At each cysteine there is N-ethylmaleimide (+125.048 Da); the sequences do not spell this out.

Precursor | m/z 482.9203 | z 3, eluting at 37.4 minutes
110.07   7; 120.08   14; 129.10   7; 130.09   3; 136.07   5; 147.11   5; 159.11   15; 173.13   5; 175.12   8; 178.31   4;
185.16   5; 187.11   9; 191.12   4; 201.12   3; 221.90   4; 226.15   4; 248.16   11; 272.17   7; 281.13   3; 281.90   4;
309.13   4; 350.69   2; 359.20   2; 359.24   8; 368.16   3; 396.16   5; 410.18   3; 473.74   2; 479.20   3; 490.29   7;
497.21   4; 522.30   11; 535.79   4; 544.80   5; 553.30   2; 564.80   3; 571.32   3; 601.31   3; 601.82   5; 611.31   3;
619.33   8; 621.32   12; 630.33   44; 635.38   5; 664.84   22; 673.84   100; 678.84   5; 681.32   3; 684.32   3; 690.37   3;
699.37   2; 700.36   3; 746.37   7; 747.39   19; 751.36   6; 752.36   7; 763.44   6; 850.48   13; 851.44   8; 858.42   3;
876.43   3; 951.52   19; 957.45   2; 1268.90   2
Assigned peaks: y7 (747.39), imm F (120.08), y2 (248.16), y5 (619.33), y4 (490.29), y1-H2O (129.10), y1 (147.11), b2 (226.15), y11(2+) (611.31), y8-H2O (858.42), y8 (876.43), b6 (700.36), y6 (690.37), b5 (571.32), y1-NH3 (130.09), b6(2+) (350.69), y3-H2O (359.20)
Rank 1: PKPTFEGAELETK 0.99
Monoisotopic mass: 1445.7402 Da
Error: -0.8 ppm
Share of listed intensity explained: 19%
Neutral mass: 1445.739 Da

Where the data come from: Organisms in this study: Yarrowia lipolytica and Rhodotorula toruloides. The protease used was trypsin. Precursor fragmentation: HCD.